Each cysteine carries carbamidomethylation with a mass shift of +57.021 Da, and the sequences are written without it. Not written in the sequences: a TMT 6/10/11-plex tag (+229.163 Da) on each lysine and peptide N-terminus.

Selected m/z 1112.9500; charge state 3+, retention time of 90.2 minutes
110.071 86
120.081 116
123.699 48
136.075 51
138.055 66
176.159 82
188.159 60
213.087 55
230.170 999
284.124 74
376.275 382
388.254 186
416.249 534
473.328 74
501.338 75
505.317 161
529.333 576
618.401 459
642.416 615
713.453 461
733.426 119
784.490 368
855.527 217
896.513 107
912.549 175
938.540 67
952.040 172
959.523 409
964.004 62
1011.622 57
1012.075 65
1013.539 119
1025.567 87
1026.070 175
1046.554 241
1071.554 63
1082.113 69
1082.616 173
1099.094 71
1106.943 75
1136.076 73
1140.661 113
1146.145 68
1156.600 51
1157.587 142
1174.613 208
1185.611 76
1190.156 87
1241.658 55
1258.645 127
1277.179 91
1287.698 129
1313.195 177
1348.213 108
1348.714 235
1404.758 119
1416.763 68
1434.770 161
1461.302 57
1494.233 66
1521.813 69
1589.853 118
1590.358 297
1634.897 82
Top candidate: WLLAAAGVEFEEKFIQSPEDLEK (0.99)
PTMs: only the fixed ones | Chemical formula: C147[13C]12H245N30[15N]3O44 | Monoisotopic mass: 3335.8262 Da | Precursor mass error: +0.6 ppm | Bonds covered: 20 of 22 | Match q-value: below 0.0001 | Neutral mass: 3335.828 Da | Order not fixed by the main ion series: F10-E11, P18-E19
Fragment annotation:
- F immonium, 120.081
- tag ion, 230.170
- y1, 376.275
- a1, 388.254
- b1, 416.249
- a2, 501.338
- y2, 505.317
- b2, 529.333
- y3, 618.401
- b3, 642.416
- b4, 713.453
- y4, 733.426
- b5, 784.490
- b6, 855.527
- y11 2+, 896.513
- b7, 912.549
- b13 2+, 952.040
- y6, 959.523
- b8, 1011.622
- b14 2+, 1025.567
- b14 2+ M+1, 1026.070
- y7, 1046.554
- b15 2+, 1082.113
- b15 2+ M+1, 1082.616
- y14 2+, 1099.094
- parent-H2O 3+, 1106.943
- b9, 1140.661
- b16 2+, 1146.145
- y8-H2O, 1156.600
- y8-NH3, 1157.587
- y8, 1174.613
- y17 2+, 1241.658
- y18 2+, 1277.179
- y9, 1287.698
- y20 2+, 1348.213
- y20 2+ M+1, 1348.714
- y21 2+, 1404.758
- b11, 1416.763
- y10, 1434.770
- y22 2+, 1461.302

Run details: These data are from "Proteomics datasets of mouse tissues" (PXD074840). Source species: Mus musculus. Sample conditions: strain: C57BL/6N; sex: male and female mixed in TMT set. Digest: trypsin. Precursors were fragmented using HCD; instrument: Orbitrap Exploris 240.